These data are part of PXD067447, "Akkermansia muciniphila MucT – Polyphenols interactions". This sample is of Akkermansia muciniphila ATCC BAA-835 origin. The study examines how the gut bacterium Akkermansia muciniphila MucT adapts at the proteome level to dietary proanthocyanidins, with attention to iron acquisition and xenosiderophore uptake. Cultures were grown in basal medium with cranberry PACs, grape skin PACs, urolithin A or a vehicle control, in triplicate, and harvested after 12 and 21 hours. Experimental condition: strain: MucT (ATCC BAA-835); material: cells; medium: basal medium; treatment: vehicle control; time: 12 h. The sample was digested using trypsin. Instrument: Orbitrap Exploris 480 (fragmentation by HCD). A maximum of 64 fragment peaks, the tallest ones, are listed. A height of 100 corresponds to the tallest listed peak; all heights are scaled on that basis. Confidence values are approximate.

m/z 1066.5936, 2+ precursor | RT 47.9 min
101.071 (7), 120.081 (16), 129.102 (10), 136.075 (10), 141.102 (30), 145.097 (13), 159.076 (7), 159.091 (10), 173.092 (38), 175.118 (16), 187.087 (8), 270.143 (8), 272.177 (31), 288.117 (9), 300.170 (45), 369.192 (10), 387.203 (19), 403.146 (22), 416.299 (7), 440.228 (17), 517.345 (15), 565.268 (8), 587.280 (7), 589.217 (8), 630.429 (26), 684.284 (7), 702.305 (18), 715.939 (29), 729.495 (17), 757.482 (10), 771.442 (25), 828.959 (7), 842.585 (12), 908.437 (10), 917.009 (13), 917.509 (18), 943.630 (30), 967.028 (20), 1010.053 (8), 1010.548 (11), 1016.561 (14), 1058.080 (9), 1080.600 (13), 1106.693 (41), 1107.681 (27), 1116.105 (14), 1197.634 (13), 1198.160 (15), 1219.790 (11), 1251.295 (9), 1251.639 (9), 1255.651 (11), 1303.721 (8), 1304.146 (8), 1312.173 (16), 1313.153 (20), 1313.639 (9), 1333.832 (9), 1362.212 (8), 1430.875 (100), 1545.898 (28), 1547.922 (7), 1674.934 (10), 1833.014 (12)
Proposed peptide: LWSAEDPNLYTLVLTLKR
Est. probability: 0.99
Mass error: +2.3 ppm
Explained intensity: 60%
Backbone bonds with an ion: 16 of 17
Protein match: beta-galactosidase (Amuc_0824, B2UQC2)
Location: 366-383
Organism: Akkermansia muciniphila
Observed mass: 2131.173 Da
Stretches of unproven order: L16-K17
Explained peaks: imm Y at 136.075, SA internal at 159.076, imm W at 159.091, y1 at 175.118, a2 at 272.177, SAE internal at 288.117, b2 at 300.170, b3-H2O at 369.192, b3 at 387.203, SAED internal at 403.146, y3 at 416.299, b4-H2O at 440.228, y4 at 517.345, b5 at 587.280, y5 at 630.429, b6 at 702.305, y12^2 at 715.939, y6 at 729.495, y14-H2O^2 at 828.959, y7 at 842.585, y16^2 at 917.009, y16^2 iso1 at 917.509, y8 at 943.630, y17^2 at 1010.053, y17^2 iso1 at 1010.548, parent-NH3^2 at 1058.080, y9 at 1106.693, y10 at 1219.790, y11 at 1333.832, y12 at 1430.875, y13 at 1545.898, y14 at 1674.934, y16 at 1833.014